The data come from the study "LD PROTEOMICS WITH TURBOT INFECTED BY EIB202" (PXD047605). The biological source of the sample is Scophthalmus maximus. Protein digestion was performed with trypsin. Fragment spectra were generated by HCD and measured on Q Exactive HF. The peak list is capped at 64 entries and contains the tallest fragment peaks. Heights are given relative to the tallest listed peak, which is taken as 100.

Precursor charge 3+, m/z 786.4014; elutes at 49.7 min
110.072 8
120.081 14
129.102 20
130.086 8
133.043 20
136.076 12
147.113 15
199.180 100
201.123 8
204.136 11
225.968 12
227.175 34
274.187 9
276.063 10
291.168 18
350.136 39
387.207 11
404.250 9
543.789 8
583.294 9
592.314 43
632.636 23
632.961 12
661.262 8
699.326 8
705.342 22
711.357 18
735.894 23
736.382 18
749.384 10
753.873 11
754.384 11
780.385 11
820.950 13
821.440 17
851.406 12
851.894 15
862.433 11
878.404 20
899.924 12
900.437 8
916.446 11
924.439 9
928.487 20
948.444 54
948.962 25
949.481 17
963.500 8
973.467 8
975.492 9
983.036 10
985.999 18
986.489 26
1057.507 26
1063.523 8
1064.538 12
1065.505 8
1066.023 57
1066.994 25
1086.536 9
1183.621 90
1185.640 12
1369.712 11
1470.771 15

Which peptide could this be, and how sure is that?
IIC(cam)DNTGITSVPHNAFNVISGK
ID confidence: 99%

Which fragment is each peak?
110.07,immonium H
120.08,immonium F
129.10,y(1)-H2O
130.09,y(1)-NH3
133.04,immonium C(cam)
147.11,y(1)
199.18,a(2)
201.12,internal-IS
204.14,y(2)
227.18,b(2)
276.06,internal-C(cam)D
291.17,y(3)
387.21,b(3)
404.25,y(4)
543.79,y(10)^2+
592.31,y(11)^2+
699.33,b(6)-H2O
735.89,y(14)^2+
820.95,y(16)^2+
928.49,y(18)^2+
986.00,y(19)^2+
1057.51,b(10)-H2O
1066.02,y(20)^2+
1183.62,y(11)
1369.71,y(13)
1470.77,y(14)